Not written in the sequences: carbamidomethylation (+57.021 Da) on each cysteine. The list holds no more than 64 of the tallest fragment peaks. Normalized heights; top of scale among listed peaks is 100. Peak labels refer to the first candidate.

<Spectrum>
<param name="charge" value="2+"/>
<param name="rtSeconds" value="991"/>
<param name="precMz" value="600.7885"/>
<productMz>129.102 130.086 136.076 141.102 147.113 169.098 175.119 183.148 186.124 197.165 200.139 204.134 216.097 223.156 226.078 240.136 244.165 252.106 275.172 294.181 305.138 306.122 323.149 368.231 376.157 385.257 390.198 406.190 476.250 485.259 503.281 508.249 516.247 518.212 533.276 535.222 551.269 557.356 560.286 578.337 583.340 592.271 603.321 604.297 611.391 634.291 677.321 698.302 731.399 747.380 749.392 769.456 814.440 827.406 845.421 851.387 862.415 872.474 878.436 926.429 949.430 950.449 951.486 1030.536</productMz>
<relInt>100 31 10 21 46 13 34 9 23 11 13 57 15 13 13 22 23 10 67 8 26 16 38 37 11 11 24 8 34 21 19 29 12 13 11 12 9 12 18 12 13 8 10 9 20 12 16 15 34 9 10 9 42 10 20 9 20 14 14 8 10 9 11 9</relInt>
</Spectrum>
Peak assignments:
147.11 → y1
204.13 → y2
275.17 → y3
390.20 → y4
503.28 → y5
731.40 → y7
878.44 → y8
508.25 → y9++
323.15 → b3
698.30 → b6
406.19 → b7++
129.10 → y1-H2O
130.09 → y1-NH3
186.12 → y2-H2O
951.49 → y9-CH4SO
476.25 → y9-CH4SO++
305.14 → b3-H2O
306.12 → b3-NH3
535.22 → b5-CH4SO
634.29 → b6-CH4SO
747.38 → b7-CH4SO
592.27 → p-NH3++
376.16 → internal M(ox)EV
Candidate sequences:
1. ANHM(ox)EVLDAGK (prob. 0.99)
Molecular formula: C49H81N15O18S; Cleavages seen: 8 of 10; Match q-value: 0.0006; Protein match: Purine nucleoside phosphorylase (Pnp, P23492); Residues: 255-265; Protein's organism: Mus musculus

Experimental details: Species sampled: Mus musculus. Sample details: material: liver; extract: carbamyl-lysine peptide immunoenrichment. The peptides come from proteins digested with trypsin. Recorded with HCD fragmentation (instrument: Orbitrap Fusion Lumos).